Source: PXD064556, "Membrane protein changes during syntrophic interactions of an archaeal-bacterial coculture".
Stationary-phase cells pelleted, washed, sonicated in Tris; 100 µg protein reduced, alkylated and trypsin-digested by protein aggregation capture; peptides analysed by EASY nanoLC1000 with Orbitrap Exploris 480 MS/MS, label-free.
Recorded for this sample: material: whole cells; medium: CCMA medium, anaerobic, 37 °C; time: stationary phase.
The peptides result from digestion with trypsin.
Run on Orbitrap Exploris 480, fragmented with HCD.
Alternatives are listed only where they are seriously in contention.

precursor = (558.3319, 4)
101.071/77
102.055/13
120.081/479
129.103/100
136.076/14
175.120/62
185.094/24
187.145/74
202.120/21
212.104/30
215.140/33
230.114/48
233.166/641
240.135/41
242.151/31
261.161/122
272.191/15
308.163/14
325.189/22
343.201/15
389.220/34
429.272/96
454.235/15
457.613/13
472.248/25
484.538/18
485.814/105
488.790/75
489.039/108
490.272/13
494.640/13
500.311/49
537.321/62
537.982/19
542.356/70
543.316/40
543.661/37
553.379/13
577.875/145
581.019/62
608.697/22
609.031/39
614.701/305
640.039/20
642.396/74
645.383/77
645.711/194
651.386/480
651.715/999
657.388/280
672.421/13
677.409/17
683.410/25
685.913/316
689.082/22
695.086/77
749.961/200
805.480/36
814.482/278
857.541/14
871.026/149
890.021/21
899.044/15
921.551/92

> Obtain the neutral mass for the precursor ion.
Evaluating 4 × (m/z − 1.00728) gives 2229.298 Da.

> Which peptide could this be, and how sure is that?
FIQTIEKSEALIGKEVLRR 99%

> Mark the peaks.
101.07 imm(Q), 102.06 imm(E), 120.08 imm(F), 175.12 y(1), 187.15 internal TI-CO, 202.12 internal QT-CO, 212.10 internal QT-H2O, 215.14 internal TI, 230.11 internal QT, 233.17 a(2), 242.15 internal IQ, 261.16 b(2), 272.19 y(4) 2+, 325.19 internal IQT-H2O, 343.20 internal IQT, 389.22 b(3), 429.27 y(7) 2+, 457.61 y(12) 3+, 485.81 y(8) 2+, 490.27 b(4), 500.31 y(13) 3+, 542.36 y(9) 2+, 577.88 y(10) 2+, 581.02 y(15) 3+, 614.70 y(16) 3+, 642.40 y(11) 2+, 657.39 y(17) 3+, 672.42 y(5), 685.91 y(12) 2+, 695.09 y(18) 3+, 749.96 y(13) 2+, 805.48 y(14)-H2O 2+, 814.48 y(14) 2+, 857.54 y(7), 871.03 y(15) 2+, 921.55 y(16) 2+

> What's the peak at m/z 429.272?
Assignment for m/z 429.272: y(7) 2+, i.e. the last 7 residues (GKEVLRR), charge 2+.

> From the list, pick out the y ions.
y1, y4, y5, y7, y8, y9, y10, y11, y12, y13, y14, y15, y16, y17 and y18.